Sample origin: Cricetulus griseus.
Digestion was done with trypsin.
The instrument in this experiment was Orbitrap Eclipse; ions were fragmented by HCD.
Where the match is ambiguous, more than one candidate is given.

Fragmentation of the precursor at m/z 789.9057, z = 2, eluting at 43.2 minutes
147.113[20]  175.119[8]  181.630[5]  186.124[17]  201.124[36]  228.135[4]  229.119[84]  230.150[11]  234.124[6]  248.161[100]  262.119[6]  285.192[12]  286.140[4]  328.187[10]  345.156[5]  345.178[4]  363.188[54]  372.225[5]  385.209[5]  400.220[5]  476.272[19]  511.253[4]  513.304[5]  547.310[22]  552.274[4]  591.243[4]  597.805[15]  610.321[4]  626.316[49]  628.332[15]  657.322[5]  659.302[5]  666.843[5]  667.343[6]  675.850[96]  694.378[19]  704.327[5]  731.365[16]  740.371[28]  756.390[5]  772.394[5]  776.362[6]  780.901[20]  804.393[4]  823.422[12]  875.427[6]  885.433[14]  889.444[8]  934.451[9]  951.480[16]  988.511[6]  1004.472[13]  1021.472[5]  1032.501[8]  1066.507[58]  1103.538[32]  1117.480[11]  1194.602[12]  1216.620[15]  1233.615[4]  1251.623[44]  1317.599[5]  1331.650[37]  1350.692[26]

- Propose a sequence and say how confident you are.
  VEVGKDQEFAIDTK (prob. 0.99)

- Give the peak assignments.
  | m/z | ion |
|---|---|
| 147.113 | y1 |
| 248.161 | y2 |
| 363.188 | y3 |
| 476.272 | y4 |
| 547.310 | y5 |
| 694.378 | y6 |
| 823.422 | y7 |
| 951.480 | y8 |
| 1066.507 | y9 |
| 1194.602 | y10 |
| 597.805 | y10^2+ |
| 1251.623 | y11 |
| 626.316 | y11^2+ |
| 1350.692 | y12 |
| 675.850 | y12^2+ |
| 740.371 | y13^2+ |
| 229.119 | b2 |
| 328.187 | b3 |
| 385.209 | b4 |
| 513.304 | b5 |
| 628.332 | b6 |
| 756.390 | b7 |
| 885.433 | b8 |
| 1032.501 | b9 |
| 1103.538 | b10 |
| 552.274 | b10^2+ |
| 1216.620 | b11 |
| 1331.650 | b12 |
| 230.150 | y2-18 |
| 345.178 | y3-18 |
| 934.451 | y8-17 |
| 1233.615 | y11-18 |
| 666.843 | y12-18^2+ |
| 667.343 | y12-17^2+ |
| 731.365 | y13-18^2+ |
| 610.321 | b6-18 |
| 657.322 | b12-18^2+ |
| 201.124 | a2 |
| 780.901 | precursor-18^2+ |
| 186.124 | internal-GK |
| 285.192 | internal-VGK |
| 286.140 | internal-EVG |
| 400.220 | internal-VGKD |

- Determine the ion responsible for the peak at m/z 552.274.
  For m/z 552.274, the assignment is b10^2+: the first 10 residues (VEVGKDQEFA), charge 2+.

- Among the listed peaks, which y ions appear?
  y1, y2, y3, y4, y5, y6, y7, y8, y9, y10, y11, y12 and y13.

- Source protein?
  Filamin, beta (Flnb, G3HFM4), residues 956 to 969; the same sequence is also encoded elsewhere (other genes: 1).

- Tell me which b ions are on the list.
  b2, b3, b4, b5, b6, b7, b8, b9, b10, b11 and b12.